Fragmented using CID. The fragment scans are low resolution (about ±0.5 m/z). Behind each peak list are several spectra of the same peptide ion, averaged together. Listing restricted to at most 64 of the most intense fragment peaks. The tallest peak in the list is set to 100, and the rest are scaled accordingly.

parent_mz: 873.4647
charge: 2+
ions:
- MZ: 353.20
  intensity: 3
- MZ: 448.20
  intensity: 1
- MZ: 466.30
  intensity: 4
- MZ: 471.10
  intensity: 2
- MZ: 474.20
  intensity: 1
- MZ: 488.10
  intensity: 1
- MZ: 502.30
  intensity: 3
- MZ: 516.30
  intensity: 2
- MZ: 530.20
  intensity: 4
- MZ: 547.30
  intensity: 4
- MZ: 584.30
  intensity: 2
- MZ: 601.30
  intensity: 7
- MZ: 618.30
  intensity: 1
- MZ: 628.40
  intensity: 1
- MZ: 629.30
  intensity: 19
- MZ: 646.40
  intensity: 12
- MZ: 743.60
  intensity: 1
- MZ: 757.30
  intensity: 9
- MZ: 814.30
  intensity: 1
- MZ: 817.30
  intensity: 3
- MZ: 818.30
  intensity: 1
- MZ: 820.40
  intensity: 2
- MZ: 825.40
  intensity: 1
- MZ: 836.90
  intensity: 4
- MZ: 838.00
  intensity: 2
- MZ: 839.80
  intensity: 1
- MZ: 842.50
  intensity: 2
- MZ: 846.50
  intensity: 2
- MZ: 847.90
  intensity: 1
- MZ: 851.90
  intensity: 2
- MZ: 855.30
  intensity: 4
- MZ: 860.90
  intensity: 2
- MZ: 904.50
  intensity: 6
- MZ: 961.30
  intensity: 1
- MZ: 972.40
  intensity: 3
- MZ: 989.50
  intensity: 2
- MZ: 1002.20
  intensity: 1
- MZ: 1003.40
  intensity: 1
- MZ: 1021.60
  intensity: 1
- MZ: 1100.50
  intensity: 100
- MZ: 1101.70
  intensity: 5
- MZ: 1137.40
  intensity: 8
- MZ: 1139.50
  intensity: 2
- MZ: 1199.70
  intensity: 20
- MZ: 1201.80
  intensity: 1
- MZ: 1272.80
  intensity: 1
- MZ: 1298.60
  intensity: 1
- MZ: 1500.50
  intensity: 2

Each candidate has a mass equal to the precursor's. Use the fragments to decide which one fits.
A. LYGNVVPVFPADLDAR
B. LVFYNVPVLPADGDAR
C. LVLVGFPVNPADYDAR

Which one? A, LYGNVVPVFPADLDAR.

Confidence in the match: 0.99
Peaks accounted for:
502.30  y9++
530.20  b5-NH3
547.30  b5
629.30  b6-NH3
646.40  b6
757.30  y7
817.30  y15++
904.50  y8
972.40  b9-NH3
989.50  b9
1100.50  y10
1101.70  y10 isotope
1199.70  y11